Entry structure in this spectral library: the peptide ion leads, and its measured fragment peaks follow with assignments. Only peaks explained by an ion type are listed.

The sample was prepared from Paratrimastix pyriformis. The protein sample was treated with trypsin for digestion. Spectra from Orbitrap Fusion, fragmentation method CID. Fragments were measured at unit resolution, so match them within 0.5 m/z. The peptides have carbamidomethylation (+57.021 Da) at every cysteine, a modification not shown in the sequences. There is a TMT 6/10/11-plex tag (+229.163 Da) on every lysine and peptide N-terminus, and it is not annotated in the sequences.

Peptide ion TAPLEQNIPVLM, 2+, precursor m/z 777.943
263.23 ... 4 "y2"
459.20 ... 45 "y4"
499.36 ... 3 "b3"
612.49 ... 6 "b4"
686.60 ... 3 "y6"
814.42 ... 3 "y7"
983.52 ... 6 "b7"
1096.70 ... 100 "b8"
1292.81 ... 6 "b10"
Probability: 99%

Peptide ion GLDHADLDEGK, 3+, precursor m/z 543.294
326.80 ... 27 "b4++"
362.27 ... 17 "b5++"
376.37 ... 7 "y1"
410.78 ... 5 "b6-H2O++"
419.76 ... 100 "b6++"
433.43 ... 49 "y2"
476.35 ... 34 "b7++"
488.88 ... 2 "y7++"
515.34 ... 16 "b3"
516.32 ... 2 "b3 13C"
524.88 ... 9 "b8-H2O++"
533.89 ... 79 "b8++"
557.35 ... 2 "y8++"
562.40 ... 40 "y3"
589.38 ... 5 "b9-H2O++"
598.33 ... 46 "b9++"
626.86 ... 6 "b10++"
659.37 ... 3 "y4-H2O"
677.48 ... 51 "y4"
723.36 ... 2 "b5"
790.59 ... 16 "y5"
838.42 ... 2 "b6"
905.69 ... 17 "y6"
976.68 ... 3 "y7"
Probability: 99%